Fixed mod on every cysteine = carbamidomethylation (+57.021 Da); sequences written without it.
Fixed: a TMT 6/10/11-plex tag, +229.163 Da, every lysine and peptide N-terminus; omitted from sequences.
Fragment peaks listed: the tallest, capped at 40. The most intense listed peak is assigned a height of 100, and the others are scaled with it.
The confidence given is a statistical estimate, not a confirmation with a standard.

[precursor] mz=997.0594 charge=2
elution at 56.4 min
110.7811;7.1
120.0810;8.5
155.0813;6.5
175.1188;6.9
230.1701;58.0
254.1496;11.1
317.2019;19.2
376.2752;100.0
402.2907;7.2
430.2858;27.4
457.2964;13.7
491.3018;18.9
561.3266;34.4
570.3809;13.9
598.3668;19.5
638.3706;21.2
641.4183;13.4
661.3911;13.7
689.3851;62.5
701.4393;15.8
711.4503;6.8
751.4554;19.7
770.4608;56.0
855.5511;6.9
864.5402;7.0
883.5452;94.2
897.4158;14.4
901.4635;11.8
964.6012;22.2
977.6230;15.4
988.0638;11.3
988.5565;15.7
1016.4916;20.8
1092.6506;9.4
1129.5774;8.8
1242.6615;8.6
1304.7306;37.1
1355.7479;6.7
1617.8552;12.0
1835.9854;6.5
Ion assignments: {"376.2752": "y1 +K", "491.3018": "y2 +D", "638.3706": "y3 +F", "751.4554": "y4 +L", "864.5402": "y5 +I", "977.6230": "y6 +L", "1092.6506": "y7 +D", "1304.7306": "y9 +PD", "317.2019": "b1 +S", "430.2858": "b2 +L", "561.3266": "b3 +M", "689.3851": "b4 +Q", "901.4635": "b6 +PD", "1016.4916": "b7 +D", "1129.5774": "b8 +L", "1242.6615": "b9 +I", "1355.7479": "b10 +L", "402.2907": "a2", "661.3911": "a4", "120.0810": "imm. F", "230.1701": "intact tag"}
Plausible peptides:
1. SLMQPDDLILFDK (confidence 0.99)
Elemental formula: C85[13C]8H151N17[15N]2O26S; Protein: Pyridoxal phosphate-dependent aminotransferase family protein (DQK91_13205, A0A6P1ZG08); Position in protein: 121-133; Species: Oceanidesulfovibrio marinus; Precursor neutral mass: 1992.104 Da

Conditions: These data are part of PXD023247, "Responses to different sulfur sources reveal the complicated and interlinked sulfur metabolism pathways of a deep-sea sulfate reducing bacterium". This one is from Oceanidesulfovibrio marinus. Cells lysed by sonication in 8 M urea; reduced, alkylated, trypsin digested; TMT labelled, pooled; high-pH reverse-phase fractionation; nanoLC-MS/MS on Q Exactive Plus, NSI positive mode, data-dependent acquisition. Recorded for this sample: run type: fraction series; strain: CS1; material: cells. Proteins were digested with trypsin. Measured on Q Exactive Plus (HCD).